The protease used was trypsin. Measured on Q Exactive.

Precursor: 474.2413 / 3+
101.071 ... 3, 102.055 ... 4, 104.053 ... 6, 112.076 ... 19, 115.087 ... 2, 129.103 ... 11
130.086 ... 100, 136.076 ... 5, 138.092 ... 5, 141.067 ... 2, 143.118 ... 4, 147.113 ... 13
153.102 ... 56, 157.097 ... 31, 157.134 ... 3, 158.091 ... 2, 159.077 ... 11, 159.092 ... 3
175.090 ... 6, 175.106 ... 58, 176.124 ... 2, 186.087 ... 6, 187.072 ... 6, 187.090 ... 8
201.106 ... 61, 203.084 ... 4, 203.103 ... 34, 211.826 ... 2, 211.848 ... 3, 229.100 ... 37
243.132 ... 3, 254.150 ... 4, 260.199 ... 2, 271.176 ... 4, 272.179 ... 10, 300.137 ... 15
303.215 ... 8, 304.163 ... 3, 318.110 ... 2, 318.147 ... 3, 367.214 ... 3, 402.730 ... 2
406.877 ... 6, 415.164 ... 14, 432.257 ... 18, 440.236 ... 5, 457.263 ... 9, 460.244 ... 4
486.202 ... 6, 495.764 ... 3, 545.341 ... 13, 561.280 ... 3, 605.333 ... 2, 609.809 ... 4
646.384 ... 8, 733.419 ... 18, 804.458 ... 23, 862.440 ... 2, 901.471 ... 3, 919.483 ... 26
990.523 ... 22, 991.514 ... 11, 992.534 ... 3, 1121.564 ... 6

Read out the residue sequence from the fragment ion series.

With a charge of 3+, the precursor at m/z 474.2413 amounts to 1419.702 Da as a neutral molecule.

From the C-terminus, the y series, with water plus one proton (19.018) as its origin:
y1 147.113: +128.095 = K
y2 303.215: +156.102 = R
y3 432.257: +129.042 = E
y4 545.341: +113.084 = L/I
y5 646.384: +101.043 = T
y6 733.419: +87.035 = S
y7 804.458: +71.039 = A
y8 919.483: +115.025 = a gap consistent with D
y9 990.523: +71.040 = A
y10 1121.564: +131.041 = M
Between the last y ion and the whole peptide (MH+): 299.15 = a mass that would fit L/I + W

So far the sequence reads [299.15 Da]MA[115.025 Da]ASTLERK, with masses in place of the unread parts. Leu and Ile weigh the same, so both are written L.

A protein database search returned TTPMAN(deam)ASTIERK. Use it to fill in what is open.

The gap of 299.15 is TTP, calculated 299.148.
The gap of 115.025 is N(deam), calculated 115.027.
Total: 1419.703 Da calculated, 1419.702 Da from the precursor.

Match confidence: near certain
Identified fragments:
m/z 147.113: y1
m/z 303.215: y2
m/z 432.257: y3
m/z 545.341: y4
m/z 646.384: y5
m/z 733.419: y6
m/z 367.214: y6^2+
m/z 804.458: y7
m/z 402.730: y7^2+
m/z 919.483: y8
m/z 460.244: y8^2+
m/z 990.523: y9
m/z 495.764: y9^2+
m/z 1121.564: y10
m/z 561.280: y10^2+
m/z 609.809: y11^2+
m/z 406.877: y11^3+
m/z 203.103: b2
m/z 129.103: y1-H2O
m/z 130.086: y1-NH3
m/z 901.471: y8-H2O
m/z 175.106: a2
m/z 141.067: int(AS-H2O)
m/z 159.077: int(AS)
m/z 175.090: int(MA-CO)
m/z 187.072: int(AN(deam))
m/z 201.106: int(PM-CO)
m/z 203.084: int(MA)
m/z 229.100: int(PM)
m/z 243.132: int(IE)
m/z 300.137: int(PMA)
m/z 318.110: int(MAN(deam))
m/z 415.164: int(PMAN(deam))
m/z 486.202: int(PMAN(deam)A)
m/z 102.055: imm. E
m/z 104.053: imm. M